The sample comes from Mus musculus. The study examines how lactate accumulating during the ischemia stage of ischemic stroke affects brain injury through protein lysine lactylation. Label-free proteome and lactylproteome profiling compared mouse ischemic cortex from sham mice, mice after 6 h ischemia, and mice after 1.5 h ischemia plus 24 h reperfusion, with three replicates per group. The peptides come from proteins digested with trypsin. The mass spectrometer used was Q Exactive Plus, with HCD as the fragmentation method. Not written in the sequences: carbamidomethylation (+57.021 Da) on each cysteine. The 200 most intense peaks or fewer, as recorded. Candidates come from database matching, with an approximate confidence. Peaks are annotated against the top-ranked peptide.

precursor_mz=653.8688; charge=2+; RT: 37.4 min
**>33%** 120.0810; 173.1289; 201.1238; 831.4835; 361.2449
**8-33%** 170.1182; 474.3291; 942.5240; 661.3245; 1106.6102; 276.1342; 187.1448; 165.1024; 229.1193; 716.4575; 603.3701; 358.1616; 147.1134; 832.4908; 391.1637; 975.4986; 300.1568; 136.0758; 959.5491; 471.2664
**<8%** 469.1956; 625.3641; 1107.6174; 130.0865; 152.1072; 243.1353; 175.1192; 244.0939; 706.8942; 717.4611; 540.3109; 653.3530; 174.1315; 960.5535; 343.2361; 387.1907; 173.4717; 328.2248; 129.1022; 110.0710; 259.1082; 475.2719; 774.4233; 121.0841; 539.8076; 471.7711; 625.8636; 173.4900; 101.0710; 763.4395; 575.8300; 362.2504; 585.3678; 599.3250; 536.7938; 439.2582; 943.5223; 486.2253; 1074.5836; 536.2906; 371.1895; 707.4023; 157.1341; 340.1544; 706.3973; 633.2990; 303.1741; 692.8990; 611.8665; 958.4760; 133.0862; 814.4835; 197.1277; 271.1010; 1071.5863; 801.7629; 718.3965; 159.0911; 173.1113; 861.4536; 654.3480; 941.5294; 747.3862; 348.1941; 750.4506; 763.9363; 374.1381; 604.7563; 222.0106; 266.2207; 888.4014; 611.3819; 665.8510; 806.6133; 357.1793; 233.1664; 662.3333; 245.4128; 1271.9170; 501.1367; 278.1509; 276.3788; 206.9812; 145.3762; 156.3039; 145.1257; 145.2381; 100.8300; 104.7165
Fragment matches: 147.1134 y1 +K, 361.2449 y2 +K[hydroxyisobutyryl], 474.3291 y3 +L, 603.3701 y4 +E, 716.4575 y5 +L, 831.4835 y6 +D, 959.5491 y7 +Q, 1106.6102 y8 +F, 201.1238 b2 +SL, 348.1941 b3 +F, 129.1022 y1-H2O, 130.0865 y1-NH3, 343.2361 y2-H2O, 585.3678 y4-H2O, 941.5294 y7-H2O, 942.5240 y7-NH3, 471.2664 y7-H2O^2+, 173.1289 a2, 229.1193 int(DL), 243.1353 int(LE), 244.0939 int(QD), 276.1342 int(FQ), 328.2248 int(LK[hydroxyisobutyryl]), 357.1793 int(QDL), 358.1616 int(DLE), 391.1637 int(FQD), 101.0710 immonium Q, 120.0810 immonium F, 121.0841 immonium F M+1, 174.1315 a2 M+1, 362.2504 y2 M+1, 471.7711 y7-H2O^2+ M+1, 717.4611 y5 M+1, 832.4908 y6 M+1, 943.5223 y7-NH3 M+1, 960.5535 y7 M+1, 1107.6174 y8 M+1
Ranking:
1. SLFQDLELK[hydroxyisobutyryl]K: 90%
Mods: hydroxyisobutyrylation on K9
Formula: C60H99N13O19
Error: +3.8 ppm
Share of listed intensity explained: 63%
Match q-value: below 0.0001
Organism: Mus musculus